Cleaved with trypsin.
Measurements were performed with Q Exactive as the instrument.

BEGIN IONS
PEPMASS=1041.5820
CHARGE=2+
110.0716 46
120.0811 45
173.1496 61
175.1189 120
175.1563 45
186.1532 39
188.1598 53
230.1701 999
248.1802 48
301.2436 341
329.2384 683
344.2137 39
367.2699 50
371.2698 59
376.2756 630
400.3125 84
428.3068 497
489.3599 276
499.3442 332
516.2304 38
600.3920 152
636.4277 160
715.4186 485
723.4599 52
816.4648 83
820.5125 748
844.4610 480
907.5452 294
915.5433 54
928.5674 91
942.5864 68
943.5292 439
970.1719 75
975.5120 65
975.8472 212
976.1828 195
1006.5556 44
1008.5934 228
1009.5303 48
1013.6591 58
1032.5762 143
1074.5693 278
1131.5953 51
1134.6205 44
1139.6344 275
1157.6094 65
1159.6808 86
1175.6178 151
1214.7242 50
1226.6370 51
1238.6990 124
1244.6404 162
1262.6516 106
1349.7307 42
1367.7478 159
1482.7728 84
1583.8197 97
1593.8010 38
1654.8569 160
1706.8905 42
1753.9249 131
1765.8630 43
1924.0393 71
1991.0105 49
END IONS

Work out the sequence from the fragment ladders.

From precursor m/z 1041.5820 and charge 2+, the neutral mass comes to 2081.149 Da.

y ions read from the C-terminal end; the starting point is water plus a proton (19.018):
y1 376.2756: +357.2578 = K(+229.16)
y2 489.3599: +113.0843 = L/I
y3 636.4277: +147.0678 = F
y4 723.4599: +87.0322 = S
y5 820.5125: +97.0526 = P
y6 907.5452: +87.0327 = S
y7 1008.5934: +101.0482 = T
y8 1139.6344: +131.0410 = M
y9 1238.6990: +99.0646 = V
y10 1367.7478: +129.0488 = E
y11 1482.7728: +115.0250 = D
y12 1583.8197: +101.0469 = T
y13 1654.8569: +71.0372 = A
y14 1753.9249: +99.0680 = V
End of the y ladder to MH+: 328.23 = V with the terminal +229.16

b-ion ladder, read starting at the N-terminus, from a single proton (1.007):
b1 329.2384: +328.2311 = V with the terminal +229.16
b2 428.3068: +99.0684 = V
b3 499.3442: +71.0374 = A
b4 600.3920: +101.0478 = T
b5 715.4186: +115.0266 = D
b6 844.4610: +129.0424 = E
b7 943.5292: +99.0682 = V
b8 1074.5693: +131.0401 = M
b9 1175.6178: +101.0485 = T
b10 1262.6516: +87.0338 = S
b? 1593.8010: +331.1494 = a gap (residues unknown)
b? 1706.8905: +113.0895 = L/I
Interval from the last b ion to the full peptide (MH+ less H2O): 357.26 = K(+229.16)

The peptide that matches is [TMT6plex]-VVATDEVMTSPSFIK[TMT6plex], with a calculated mass of 2081.148 Da. Caveat: nothing in these steps tells L from I.

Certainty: 0.99
Peak assignments: imm(F) at 120.08 | cleaved tag at 230.17 | a1 at 301.24 | b1 at 329.24 | y1 at 376.28 | a2 at 400.31 | b2 at 428.31 | y2 at 489.36 | b3 at 499.34 | b4 at 600.39 | y3 at 636.43 | b5 at 715.42 | y4 at 723.46 | a6 at 816.46 | y5 at 820.51 | b6 at 844.46 | y6 at 907.55 | b7 at 943.53 | y7 at 1008.59 | p-H2O^2 at 1032.58 | b8 at 1074.57 | y8 at 1139.63 | b9-H2O at 1157.61 | b9 at 1175.62 | y9 at 1238.70 | b10-H2O at 1244.64 | b10 at 1262.65 | y10-H2O at 1349.73 | y10 at 1367.75 | y11 at 1482.77 | y12 at 1583.82 | b13 at 1593.80 | y13 at 1654.86 | b14 at 1706.89 | y14 at 1753.92